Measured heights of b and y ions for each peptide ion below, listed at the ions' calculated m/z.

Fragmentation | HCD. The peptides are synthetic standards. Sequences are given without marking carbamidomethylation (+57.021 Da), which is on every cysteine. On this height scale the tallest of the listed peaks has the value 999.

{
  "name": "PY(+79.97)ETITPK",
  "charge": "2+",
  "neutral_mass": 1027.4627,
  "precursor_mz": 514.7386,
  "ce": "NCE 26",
  "MZ": [147.113, 244.166, 341.090, 345.213, 470.132, 559.345, 571.180, 684.264, 688.388, 785.312, 931.417],
  "int": [80, 999, 160, 140, 210, 30, 210, 230, 80, 290, 100],
  "label": ["y1", "y2", "b2", "y3", "b3", "y5", "b4", "b5", "y6", "b6", "y7"]
}

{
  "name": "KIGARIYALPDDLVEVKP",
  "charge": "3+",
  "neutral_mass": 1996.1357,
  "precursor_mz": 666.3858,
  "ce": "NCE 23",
  "MZ": [116.071, 242.186, 244.166, 343.234, 437.269, 493.811, 506.271, 542.337, 562.814, 657.364, 713.906, 763.440, 827.962, 877.496, 878.486, 935.028, 941.543, 986.615, 1011.536],
  "int": [429, 43, 140, 97, 86, 709, 483, 54, 43, 301, 225, 311, 752, 999, 440, 398, 387, 290, 301],
  "label": ["y1", "b2", "y2", "y3", "b8^2", "b9^2", "y9^2", "b10^2", "y10^2", "b12^2", "b13^2", "b14^2", "b15^2", "b16^2", "y16^2", "y17^2", "b17^2", "b9", "y9"]
}

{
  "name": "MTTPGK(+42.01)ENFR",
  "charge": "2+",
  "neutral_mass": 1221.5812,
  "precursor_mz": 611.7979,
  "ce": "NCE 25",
  "MZ": [175.119, 233.095, 334.143, 396.704, 436.230, 445.230, 495.754, 546.278, 565.273, 735.378, 792.400, 889.453, 990.500, 1091.548],
  "int": [10, 90, 30, 10, 20, 999, 539, 10, 60, 30, 100, 749, 190, 60],
  "label": ["y1", "b2", "b3", "y6^2", "y3", "y7^2", "y8^2", "y9^2", "y4", "y5", "y6", "y7", "y8", "y9"]
}

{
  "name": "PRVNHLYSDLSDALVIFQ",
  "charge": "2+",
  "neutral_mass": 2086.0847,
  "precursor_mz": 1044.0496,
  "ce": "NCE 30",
  "MZ": [147.076, 294.145, 541.773, 598.315, 604.331, 641.831, 699.344, 717.415, 734.863, 791.405, 880.479],
  "int": [532, 304, 369, 130, 87, 76, 988, 141, 999, 250, 98],
  "label": ["y1", "y2", "b9^2", "b10^2", "b5", "b11^2", "b12^2", "b6", "b13^2", "b14^2", "b7"]
}

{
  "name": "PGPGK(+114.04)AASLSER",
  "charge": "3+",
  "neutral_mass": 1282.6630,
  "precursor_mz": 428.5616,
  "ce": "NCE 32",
  "MZ": [155.081, 175.119, 252.642, 276.150, 304.162, 309.156, 311.669, 347.188, 391.194, 488.265, 504.278, 551.294, 565.302, 591.310, 593.812, 622.331, 662.347, 693.368, 733.384, 780.400, 975.522, 1032.543],
  "int": [150, 180, 20, 50, 50, 60, 60, 10, 639, 10, 370, 200, 100, 999, 10, 170, 350, 60, 210, 50, 10, 20],
  "label": ["b2", "y1", "y4^2", "b5^2", "y2", "b4", "b6^2", "b7^2", "y3", "y8^2", "y4", "b5", "y10^2", "y5", "y11^2", "b6", "y6", "b7", "y7", "b8", "y8", "y9"]
}

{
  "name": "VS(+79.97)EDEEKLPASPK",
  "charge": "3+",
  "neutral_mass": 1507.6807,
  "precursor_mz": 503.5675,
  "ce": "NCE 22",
  "MZ": [147.113, 244.166, 250.147, 267.074, 306.689, 331.198, 370.737, 402.235, 435.258, 449.165, 499.287, 499.779, 505.708, 511.144, 557.293, 612.372, 621.814, 640.186, 705.313, 740.466, 769.229, 897.324],
  "int": [70, 90, 240, 70, 80, 60, 60, 110, 240, 30, 859, 120, 140, 30, 110, 150, 320, 70, 999, 40, 50, 110],
  "label": ["y1", "y2", "y5^2", "b2", "y6^2", "y3", "y7^2", "y4", "y8^2", "b7^2", "y5", "y9^2", "b8^2", "b4", "y10^2", "y6", "y11^2", "b5", "y12^2", "y7", "b6", "b7"]
}

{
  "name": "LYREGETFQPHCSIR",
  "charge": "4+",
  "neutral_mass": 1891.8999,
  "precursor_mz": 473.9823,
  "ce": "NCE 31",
  "MZ": [175.119, 336.666, 375.235, 385.192, 449.222, 522.756, 535.266, 539.591, 573.280, 593.946, 619.320, 672.325, 748.362, 769.377, 849.410, 897.436],
  "int": [165, 153, 59, 611, 24, 71, 341, 200, 94, 905, 71, 176, 129, 999, 71, 71],
  "label": ["y1", "y5^2", "y3", "y6^2", "y7^2", "y8^2", "y4", "y13^3", "y9^2", "y14^3", "b5", "y5", "b6", "y6", "b7", "y7"]
}

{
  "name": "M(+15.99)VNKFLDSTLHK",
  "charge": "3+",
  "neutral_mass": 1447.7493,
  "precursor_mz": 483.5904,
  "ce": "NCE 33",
  "MZ": [147.113, 247.111, 284.172, 293.171, 350.685, 361.154, 397.256, 407.227, 432.718, 480.761, 489.249, 498.303, 544.809, 585.336, 601.830, 636.317, 651.364, 700.362, 813.446, 864.428, 960.515],
  "int": [500, 222, 833, 278, 111, 111, 278, 55, 55, 55, 278, 278, 111, 777, 278, 555, 111, 999, 278, 55, 222],
  "label": ["y1", "b2", "y2", "y5^2", "y6^2", "b3", "y3", "y7^2", "b7^2", "y8^2", "b4", "y4", "y9^2", "y5", "y10^2", "b5", "y11^2", "y6", "y7", "b7", "y8"]
}

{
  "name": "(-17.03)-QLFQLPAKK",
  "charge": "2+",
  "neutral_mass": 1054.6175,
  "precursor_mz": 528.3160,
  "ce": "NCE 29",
  "MZ": [147.113, 225.123, 275.208, 342.724, 346.245, 372.192, 416.258, 443.298, 472.800, 500.250, 556.382, 613.334, 684.440, 831.509],
  "int": [220, 40, 120, 70, 70, 240, 400, 999, 10, 320, 330, 70, 120, 30],
  "label": ["y1", "b2", "y2", "y6^2", "y3", "b3", "y7^2", "y4", "y8^2", "b4", "y5", "b5", "y6", "y7"]
}

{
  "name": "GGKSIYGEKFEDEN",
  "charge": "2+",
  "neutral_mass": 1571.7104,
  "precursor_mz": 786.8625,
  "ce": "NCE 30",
  "MZ": [133.061, 243.145, 262.103, 330.177, 377.130, 443.261, 598.801, 606.325, 653.241, 656.314, 663.346, 720.836, 729.841, 781.336, 792.389, 910.379, 920.484, 967.400, 1067.552, 1130.464, 1196.595, 1243.548, 1311.622, 1330.580],
  "int": [344, 620, 138, 930, 103, 723, 172, 586, 103, 517, 103, 448, 207, 379, 276, 138, 172, 896, 103, 999, 241, 310, 276, 448],
  "label": ["y1", "b3", "y2", "b4", "y3", "b5", "b11^2", "b6", "y5", "b12^2", "b7", "b13^2", "y12^2", "y6", "b8", "y7", "b9", "y8", "b10", "y9", "b11", "y10", "b12", "y11"]
}

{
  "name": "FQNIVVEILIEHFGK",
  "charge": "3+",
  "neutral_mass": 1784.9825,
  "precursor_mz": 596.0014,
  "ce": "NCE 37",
  "MZ": [147.113, 204.134, 276.134, 351.203, 365.698, 422.240, 488.262, 503.261, 602.330, 617.304, 701.398, 730.388, 830.441, 843.472, 956.556, 1085.599, 1184.667, 1283.736],
  "int": [260, 190, 789, 480, 30, 50, 809, 230, 260, 699, 110, 999, 120, 969, 450, 470, 430, 210],
  "label": ["y1", "y2", "b2", "y3", "y6^2", "y7^2", "y4", "b4", "b5", "y5", "b6", "y6", "b7", "y7", "y8", "y9", "y10", "y11"]
}

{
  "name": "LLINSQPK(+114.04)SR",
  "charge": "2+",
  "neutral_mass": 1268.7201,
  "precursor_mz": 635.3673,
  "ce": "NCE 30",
  "MZ": [175.119, 227.175, 262.151, 340.259, 454.302, 465.741, 522.283, 541.334, 578.825, 601.342, 669.393, 729.400, 816.432, 930.475, 1043.559],
  "int": [40, 679, 50, 70, 50, 50, 180, 40, 40, 999, 20, 180, 450, 849, 490],
  "label": ["y1", "b2", "y2", "b3", "b4", "y7^2", "y8^2", "b5", "y9^2", "y4", "b6", "y5", "y6", "y7", "y8"]
}

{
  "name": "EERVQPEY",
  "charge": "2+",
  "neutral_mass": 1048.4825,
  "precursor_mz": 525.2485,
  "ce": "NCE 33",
  "MZ": [182.081, 259.092, 311.124, 321.664, 370.190, 408.177, 415.194, 434.712, 514.262, 642.321, 739.373, 791.405, 868.416],
  "int": [330, 70, 20, 70, 50, 250, 90, 30, 130, 999, 30, 20, 360],
  "label": ["y1", "b2", "y2", "b5^2", "b6^2", "y3", "b3", "b7^2", "b4", "b5", "b6", "y6", "b7"]
}